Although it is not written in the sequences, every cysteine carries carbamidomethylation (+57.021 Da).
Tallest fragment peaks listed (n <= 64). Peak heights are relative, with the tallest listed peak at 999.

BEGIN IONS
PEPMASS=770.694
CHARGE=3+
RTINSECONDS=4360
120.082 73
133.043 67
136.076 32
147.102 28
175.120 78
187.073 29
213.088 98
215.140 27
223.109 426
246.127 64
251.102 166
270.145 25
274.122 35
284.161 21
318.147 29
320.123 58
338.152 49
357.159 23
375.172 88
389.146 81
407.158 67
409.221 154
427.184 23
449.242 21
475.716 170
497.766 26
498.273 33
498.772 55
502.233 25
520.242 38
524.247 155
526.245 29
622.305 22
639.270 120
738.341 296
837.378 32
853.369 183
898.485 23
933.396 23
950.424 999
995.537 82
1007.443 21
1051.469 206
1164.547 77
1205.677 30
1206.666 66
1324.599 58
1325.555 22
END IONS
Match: SYSSIFSTLCLTPDVDDAYR
ID confidence: 99%
Modified residues: only the fixed ones; Source protein: Ribonucleoside-diphosphate reductase subunit beta (nrdF, Q577C9); Neutral mass: 2309.060 Da
Peak identities: 175.120 -> y1 | 409.221 -> y3 | 524.247 -> y4 | 639.270 -> y5 | 738.341 -> y6 | 853.369 -> y7 | 427.184 -> y7^2+ | 950.424 -> y8 | 475.716 -> y8^2+ | 1051.469 -> y9 | 526.245 -> y9^2+ | 1164.547 -> y10 | 1324.599 -> y11 | 251.102 -> b2 | 933.396 -> y8-NH3 | 320.123 -> b3-H2O | 407.158 -> b4-H2O | 520.242 -> b5-H2O | 223.109 -> a2 | 187.073 -> internal DA | 213.088 -> internal PD | 215.140 -> internal TL | 246.127 -> internal LC-CO | 274.122 -> internal LC | 357.159 -> internal TLC-H2O | 375.172 -> internal TLC | 449.242 -> internal IFST | 120.082 -> imm(F) | 133.043 -> imm(C(cam)) | 136.076 -> imm(Y)

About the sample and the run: Source species: Brucella abortus. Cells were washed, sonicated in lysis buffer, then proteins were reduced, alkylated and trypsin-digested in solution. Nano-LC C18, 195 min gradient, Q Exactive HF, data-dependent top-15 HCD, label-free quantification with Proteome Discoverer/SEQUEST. Sample details: strain: 104-M; material: cells. Enzymatic digestion was performed using trypsin.